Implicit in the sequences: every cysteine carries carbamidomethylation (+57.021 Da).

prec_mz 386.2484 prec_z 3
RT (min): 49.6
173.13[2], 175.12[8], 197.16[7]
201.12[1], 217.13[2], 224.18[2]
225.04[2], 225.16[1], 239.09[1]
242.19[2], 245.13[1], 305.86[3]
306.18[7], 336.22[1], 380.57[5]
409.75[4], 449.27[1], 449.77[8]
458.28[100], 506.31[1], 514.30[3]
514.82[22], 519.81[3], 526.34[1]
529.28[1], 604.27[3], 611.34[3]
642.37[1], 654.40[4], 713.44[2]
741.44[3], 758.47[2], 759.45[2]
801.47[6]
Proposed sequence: KLPFQRLVR
Probability: 0.99
Other contenders: -
Modified residues: none; Elemental formula: C54H93N17O11; Matched intensity: 82%; Measured neutral mass: 1155.723 Da; Stretches of unproven order: Q5-V8
Labelled peaks: 175.12 is y1 | 217.13 is internal PF-CO | 224.18 is b2-H2O | 225.16 is b2-NH3 | 242.19 is b2 | 245.13 is internal PF | 305.86 is y7^3+ | 336.22 is y5^2+ | 380.57 is precursor-NH3^3+ | 409.75 is y6^2+ | 449.77 is y7-NH3^2+ | 458.28 is y7^2+ | 506.31 is y8-NH3^2+ | 514.82 is y8^2+ | 526.34 is y4-NH3 | 642.37 is internal PFQRL | 654.40 is y5-NH3 | 741.44 is internal PFQRLV | 801.47 is y6-NH3

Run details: The analysed material came from Homo sapiens. Protein digestion was performed with trypsin. Fragmentation method: HCD.